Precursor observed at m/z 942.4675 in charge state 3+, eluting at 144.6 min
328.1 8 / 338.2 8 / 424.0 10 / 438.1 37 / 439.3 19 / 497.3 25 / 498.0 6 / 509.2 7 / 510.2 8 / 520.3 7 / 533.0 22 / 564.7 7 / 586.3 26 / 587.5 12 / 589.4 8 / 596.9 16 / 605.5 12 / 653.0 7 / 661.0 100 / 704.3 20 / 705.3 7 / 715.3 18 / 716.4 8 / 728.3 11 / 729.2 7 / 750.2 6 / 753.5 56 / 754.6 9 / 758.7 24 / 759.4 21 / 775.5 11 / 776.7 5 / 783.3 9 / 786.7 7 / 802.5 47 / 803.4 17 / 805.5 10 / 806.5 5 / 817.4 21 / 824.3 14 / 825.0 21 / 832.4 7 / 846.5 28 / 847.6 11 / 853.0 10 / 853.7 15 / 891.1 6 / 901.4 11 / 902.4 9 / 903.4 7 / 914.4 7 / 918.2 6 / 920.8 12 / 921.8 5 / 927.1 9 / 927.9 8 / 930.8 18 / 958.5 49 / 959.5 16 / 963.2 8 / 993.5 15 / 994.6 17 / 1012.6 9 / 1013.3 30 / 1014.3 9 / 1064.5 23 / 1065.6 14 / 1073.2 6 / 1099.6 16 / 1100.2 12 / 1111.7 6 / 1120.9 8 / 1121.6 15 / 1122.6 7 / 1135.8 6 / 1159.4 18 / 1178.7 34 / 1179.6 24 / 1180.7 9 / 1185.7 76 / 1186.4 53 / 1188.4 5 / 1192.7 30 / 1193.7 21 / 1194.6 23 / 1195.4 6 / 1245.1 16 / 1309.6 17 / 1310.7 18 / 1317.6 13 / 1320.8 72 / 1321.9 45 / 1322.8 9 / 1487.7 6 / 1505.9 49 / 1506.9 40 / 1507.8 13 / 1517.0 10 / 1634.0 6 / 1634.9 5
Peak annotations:
338.2 → y2+
439.3 → y3+
586.3 → y4+
715.3 → y5+
802.5 → y6+
901.4 → y7+
958.5 → y8+
1121.6 → y9+
1178.7 → y10+
1309.6 → y11+
1505.9 → y13+
753.5 → y13++
1634.0 → y14+
817.4 → y14++
589.4 → b3+
775.5 → b5+
846.5 → b6+
993.5 → b7+
1064.5 → b8+
1192.7 → b9+
1320.8 → b10+
661.0 → b10++
1517.0 → b12+
853.0 → b14++
963.2 → b16++
1012.6 → b17++
1120.9 → b19++
1487.7 → y13-H2O+
750.2 → b12-H2O++
1111.7 → b19-H2O++
587.5 → y4+ 13C
716.4 → y5+ 13C
776.7 → b5+ 13C
803.4 → y6+ 13C
847.6 → b6+ 13C
959.5 → y8+ 13C
1065.6 → b8+ 13C
1122.6 → y9+ 13C
1179.6 → y10+ 13C
1193.7 → b9+ 13C
1321.9 → b10+ 13C
1506.9 → y13+ 13C
1634.9 → y14+ 13C
Possible identities:
1. [TMT6plex]-LFVDAAM[Oxidation]AQQPVMGYGVSEFTYR (99%)
Chemical formula: C125[13C]4H194N29[15N]O37S2 | Theoretical neutral mass: 2824.3767 Da | Intensity explained: 54% | Bonds covered: 17 of 22 | Precursor neutral mass: 2824.381 Da

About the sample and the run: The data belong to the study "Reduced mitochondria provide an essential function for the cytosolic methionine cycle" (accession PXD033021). The material is from Paratrimastix pyriformis. Experimental condition: material: cells; tmt channels: differential centrifugation subcellular fractions (LOPIT). The proteins had been digested by trypsin. Tandem mass spectra were obtained on Orbitrap Fusion by means of CID fragmentation. Fragment masses are of low resolution, good to about 0.5 m/z.